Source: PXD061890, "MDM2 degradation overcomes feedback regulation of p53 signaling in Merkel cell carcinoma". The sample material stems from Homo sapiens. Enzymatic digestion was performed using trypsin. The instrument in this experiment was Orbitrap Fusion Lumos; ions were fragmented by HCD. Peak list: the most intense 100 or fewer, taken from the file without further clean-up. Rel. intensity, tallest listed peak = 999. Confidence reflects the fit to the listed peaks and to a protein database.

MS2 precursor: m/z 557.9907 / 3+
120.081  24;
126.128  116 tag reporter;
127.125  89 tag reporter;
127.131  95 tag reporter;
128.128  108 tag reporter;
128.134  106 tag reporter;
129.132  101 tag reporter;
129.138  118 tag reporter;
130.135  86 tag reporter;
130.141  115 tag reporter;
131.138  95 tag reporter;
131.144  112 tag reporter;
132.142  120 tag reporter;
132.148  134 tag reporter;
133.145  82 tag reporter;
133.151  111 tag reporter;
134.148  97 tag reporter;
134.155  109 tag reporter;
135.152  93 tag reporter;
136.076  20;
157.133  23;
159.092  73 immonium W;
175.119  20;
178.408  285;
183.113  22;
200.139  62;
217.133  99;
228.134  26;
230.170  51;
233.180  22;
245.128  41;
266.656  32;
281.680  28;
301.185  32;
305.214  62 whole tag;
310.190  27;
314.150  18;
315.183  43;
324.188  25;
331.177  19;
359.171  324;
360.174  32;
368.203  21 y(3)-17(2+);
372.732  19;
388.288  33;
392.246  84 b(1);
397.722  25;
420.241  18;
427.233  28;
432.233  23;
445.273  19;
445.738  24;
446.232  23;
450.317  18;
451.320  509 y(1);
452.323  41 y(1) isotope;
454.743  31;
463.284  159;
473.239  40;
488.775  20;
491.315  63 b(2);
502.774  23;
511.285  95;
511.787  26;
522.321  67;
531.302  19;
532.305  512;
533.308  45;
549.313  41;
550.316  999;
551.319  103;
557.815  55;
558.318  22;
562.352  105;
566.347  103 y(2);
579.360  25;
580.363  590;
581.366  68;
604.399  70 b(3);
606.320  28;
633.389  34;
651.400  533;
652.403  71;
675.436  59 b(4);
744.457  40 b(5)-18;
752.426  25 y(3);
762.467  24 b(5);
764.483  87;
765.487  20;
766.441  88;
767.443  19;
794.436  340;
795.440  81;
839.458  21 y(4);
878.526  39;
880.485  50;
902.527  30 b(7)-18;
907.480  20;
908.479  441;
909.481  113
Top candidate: [TMTpro]-SVLASASWDK[TMTpro]
Estimated probability: 0.99
Monoisotopic mass: 1670.9489 Da | Cleavages seen: 9 of 9 | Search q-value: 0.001 | Protein: Periodic tryptophan protein 2 homolog (PWP2, Q15269) | Organism: Homo sapiens | Neutral mass: 1670.950 Da
Probable co-eluting peptide: [TMTpro]-SASPFNLAEK[TMTpro] (3+, m/z 557.99): 463.28 is b(2) | 550.32 is b(3) | 580.36 is y(2) | 651.40 is y(3) | 764.48 is y(4) | 794.44 is b(5) | 878.53 is y(5) | 908.48 is b(6)